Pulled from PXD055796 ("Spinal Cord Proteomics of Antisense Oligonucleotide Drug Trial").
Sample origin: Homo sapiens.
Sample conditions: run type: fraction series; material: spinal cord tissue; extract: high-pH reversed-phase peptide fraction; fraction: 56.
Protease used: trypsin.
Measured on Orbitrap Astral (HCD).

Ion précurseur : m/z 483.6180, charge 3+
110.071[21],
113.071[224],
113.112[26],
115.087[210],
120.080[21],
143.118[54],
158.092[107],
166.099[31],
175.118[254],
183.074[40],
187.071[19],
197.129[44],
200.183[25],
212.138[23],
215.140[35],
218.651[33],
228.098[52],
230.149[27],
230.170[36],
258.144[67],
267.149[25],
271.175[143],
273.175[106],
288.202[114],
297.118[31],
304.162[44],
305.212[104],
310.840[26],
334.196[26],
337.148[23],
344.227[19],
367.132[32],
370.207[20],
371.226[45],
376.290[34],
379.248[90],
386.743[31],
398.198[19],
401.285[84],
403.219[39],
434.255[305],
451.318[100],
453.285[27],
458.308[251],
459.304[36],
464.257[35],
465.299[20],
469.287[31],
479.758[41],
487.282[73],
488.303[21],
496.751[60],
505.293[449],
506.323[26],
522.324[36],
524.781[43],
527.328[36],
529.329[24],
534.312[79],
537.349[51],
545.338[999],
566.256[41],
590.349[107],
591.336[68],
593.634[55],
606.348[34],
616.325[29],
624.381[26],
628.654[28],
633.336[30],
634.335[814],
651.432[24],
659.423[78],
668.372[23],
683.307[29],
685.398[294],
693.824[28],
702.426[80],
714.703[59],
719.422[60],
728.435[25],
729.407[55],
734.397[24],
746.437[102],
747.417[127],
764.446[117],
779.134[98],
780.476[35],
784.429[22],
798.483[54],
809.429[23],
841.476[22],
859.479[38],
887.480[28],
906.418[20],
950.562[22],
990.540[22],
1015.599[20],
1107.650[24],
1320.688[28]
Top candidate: [TMTpro]-EAELR[Deamidated]SGIIR
Estimated confidence: strong
Modified residues: a TMTpro tag on the N-terminus and citrullination on R5; Formula: C56[13C]7H110N16[15N]2O20; Intensity explained: 60%; From protein: Long-chain-fatty-acid--CoA ligase 1 (ACSL1, P33121); Order not fixed by the main ion series: none
Ions assigned:
  158.092 y1-NH3
  175.118 y1
  258.144 int(SGI)
  271.175 y2-NH3
  273.175 y5 2+
  288.202 y2
  305.212 tag ion
  371.226 int(SGII)
  401.285 y3
  434.255 b1
  458.308 y4
  487.282 b2-H2O
  505.293 b2
  524.781 b7 2+
  527.328 y5-H2O
  545.338 y5
  606.348 a3
  616.325 b3-H2O
  634.335 b3
  685.398 y6-NH3
  702.426 y6
  719.422 a4
  729.407 b4-H2O
  747.417 b4
  798.483 y7-NH3
  887.480 b5-NH3